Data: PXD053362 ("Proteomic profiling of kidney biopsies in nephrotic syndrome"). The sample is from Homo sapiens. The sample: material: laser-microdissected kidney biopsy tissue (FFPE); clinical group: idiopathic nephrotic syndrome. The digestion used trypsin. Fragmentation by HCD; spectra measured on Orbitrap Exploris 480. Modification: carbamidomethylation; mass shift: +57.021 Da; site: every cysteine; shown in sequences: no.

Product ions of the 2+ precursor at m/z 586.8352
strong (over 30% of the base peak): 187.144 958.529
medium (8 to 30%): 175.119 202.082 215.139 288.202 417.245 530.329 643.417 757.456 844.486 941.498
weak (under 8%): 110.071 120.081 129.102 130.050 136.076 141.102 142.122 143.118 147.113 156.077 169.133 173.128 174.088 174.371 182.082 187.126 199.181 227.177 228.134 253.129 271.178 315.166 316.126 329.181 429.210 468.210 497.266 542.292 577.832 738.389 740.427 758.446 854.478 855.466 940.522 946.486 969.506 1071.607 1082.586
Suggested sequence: TLNSNLLEIR 0.99
Formula: C50H89N15O17; Precursor mass error: -0.2 ppm; Share of listed intensity explained: 85%; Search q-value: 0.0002; Source protein: Desmoglein-1 (DSG1, Q02413); Residues: 282-291; Residues the ladder does not order: none
Matched peaks: 187.144: a2 | 958.529: y8 | 844.486: y7 | 215.139: b2 | 530.329: y4 | 941.498: y8-NH3 | 757.456: y6 | 288.202: y2 | 175.119: y1 | 643.417: y5 | 417.245: y3 | 202.082: NS internal | 199.181: LL-CO internal | 228.134: LN internal | 940.522: y8-H2O | 329.181: b3 | 740.427: y6-NH3 | 429.210: LNSN internal | 316.126: NSN internal | 174.088: NS-CO internal | 227.177: LL internal | 315.166: LNS internal | 577.832: precursor-H2O²⁺ | 271.178: y2-NH3 | 1071.607: y9